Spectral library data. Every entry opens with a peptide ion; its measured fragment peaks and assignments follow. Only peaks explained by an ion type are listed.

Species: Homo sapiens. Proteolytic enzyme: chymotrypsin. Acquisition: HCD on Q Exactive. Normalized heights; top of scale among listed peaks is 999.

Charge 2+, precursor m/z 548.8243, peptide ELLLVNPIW
159.092 (170) immonium W; 183.149 (577) PI-CO internal; 205.097 (999) y1; 211.144 (226) PI internal; 214.118 (129) VN internal
215.139 (380) a2; 225.122 (143) b2-H2O; 227.175 (133) LL internal; 243.133 (370) b2; 318.181 (166) y2
325.186 (277) NPI internal; 327.203 (146) LVN internal; 338.207 (257) b3-H2O; 356.217 (493) b3; 415.234 (213) y3
440.287 (139) LLVN internal; 451.288 (236) b4-H2O; 469.300 (344) b4; 540.372 (89) a5; 568.374 (264) b5
665.388 (144) b6-NH3; 682.413 (435) b6; 779.465 (116) b7
P(correct): 0.99

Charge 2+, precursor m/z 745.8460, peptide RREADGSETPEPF
227.102 (80) PE internal; 263.139 (852) y2; 313.208 (70) b2; 451.209 (93) b8++; 489.234 (212) y4
501.732 (73) b9++; 590.281 (94) y5; 611.290 (94) b5-NH3; 614.781 (999) b11++; 628.316 (394) b5
663.306 (89) b12++; 736.838 (263) precursor-H2O++; 737.335 (275) precursor-NH3++; 863.375 (115) y8; 901.409 (79) b8
984.447 (92) b9-H2O; 985.435 (128) b9-NH3; 1211.527 (214) b11-NH3; 1228.557 (141) b11
P(correct): 0.99

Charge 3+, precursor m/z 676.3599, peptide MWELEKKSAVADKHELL
132.102 (84) y1; 159.092 (150) immonium W; 245.186 (99) y2; 290.132 (999) a2; 316.129 (109) WE internal
318.127 (441) b2; 447.170 (189) b3; 511.288 (163) y4; 639.386 (130) y5; 725.405 (116) y13-H2O++
734.405 (99) y13++; 754.409 (92) y6; 790.948 (249) y14++; 818.421 (83) b14-H2O++; 825.446 (196) y7
846.469 (151) y15-H2O++; 855.476 (382) y15++; 891.953 (121) b15++; 948.510 (231) y16++; 1082.584 (112) y10
P(correct): 0.99

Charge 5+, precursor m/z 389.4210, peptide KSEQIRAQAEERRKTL
268.168 (342) y6+++; 386.016 (330) precursor-NH3^5; 386.216 (349) precursor-NH3^5 isotope; 401.749 (432) y6++; 453.259 (699) y11+++
466.271 (215) y7++; 490.954 (848) y12+++; 501.788 (405) y8++; 533.641 (999) y13+++; 562.296 (222) b10-H2O++
570.983 (231) b14+++; 576.654 (207) y14+++
P(correct): 0.99

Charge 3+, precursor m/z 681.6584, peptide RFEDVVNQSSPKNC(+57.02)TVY
136.076 (475) immonium Y; 182.081 (999) y1; 226.155 (144) PK internal; 243.109 (148) NQ internal; 281.150 (185) y2
373.695 (97) b6++; 494.746 (136) b8++; 529.256 (91) b9-H2O++; 548.246 (386) b4; 583.265 (119) y10-H2O++
601.276 (180) PKNC(+57.02)T internal; 647.314 (881) b5; 718.389 (111) a6; 746.382 (937) b6; 751.372 (118) b13++
831.387 (86) b14++; 860.423 (345) b7; 872.908 (222) b15-H2O++; 881.418 (136) y7; 988.485 (223) b8
1075.517 (169) b9; 1144.540 (97) b10-H2O; 1145.534 (122) b10-H2O isotope; 1162.548 (534) b10
P(correct): 0.99